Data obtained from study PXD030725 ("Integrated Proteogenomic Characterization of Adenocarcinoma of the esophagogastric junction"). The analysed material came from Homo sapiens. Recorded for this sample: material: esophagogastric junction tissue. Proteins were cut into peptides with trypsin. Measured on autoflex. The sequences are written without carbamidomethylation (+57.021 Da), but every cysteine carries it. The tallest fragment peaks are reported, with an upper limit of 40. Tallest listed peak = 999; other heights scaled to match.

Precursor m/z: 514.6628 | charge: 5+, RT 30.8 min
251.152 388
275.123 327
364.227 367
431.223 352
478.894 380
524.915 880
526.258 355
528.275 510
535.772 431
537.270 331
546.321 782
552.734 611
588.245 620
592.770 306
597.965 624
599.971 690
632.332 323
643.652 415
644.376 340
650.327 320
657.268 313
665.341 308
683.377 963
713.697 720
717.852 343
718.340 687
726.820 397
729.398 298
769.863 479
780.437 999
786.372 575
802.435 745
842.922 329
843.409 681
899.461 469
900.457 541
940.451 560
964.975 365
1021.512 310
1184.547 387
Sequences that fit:
1) TSNKPLMIIHHLDECPHSQALK, probability 0.99
Modifications: only the fixed ones; Elemental formula: C111H181N33O33S2; Calculated mass: 2568.2941 Da; Precursor mass error: -6.4 ppm; Share of listed intensity explained: 51%; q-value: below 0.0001; Protein match: Anterior gradient protein 2 homolog (AGR2, O95994); Precursor neutral mass: 2568.278 Da; Order not fixed by the main ion series: T1-K4, H11-L12, D13-E14, S18-K22
Assignments:
internal-HH	275.123
b4	431.223
y12 3+	478.894
y9-H2O 2+	526.258
b5	528.275
y5	546.321
y10 2+	592.770
y15 3+	599.971
y16 3+	643.652
y6	683.377
y18 3+	713.697
y12 2+	717.852
y7	780.437
y13 2+	786.372
y14 2+	842.922
y15 2+	899.461
y8	940.451
y16 2+	964.975
y17 2+	1021.512
y10	1184.547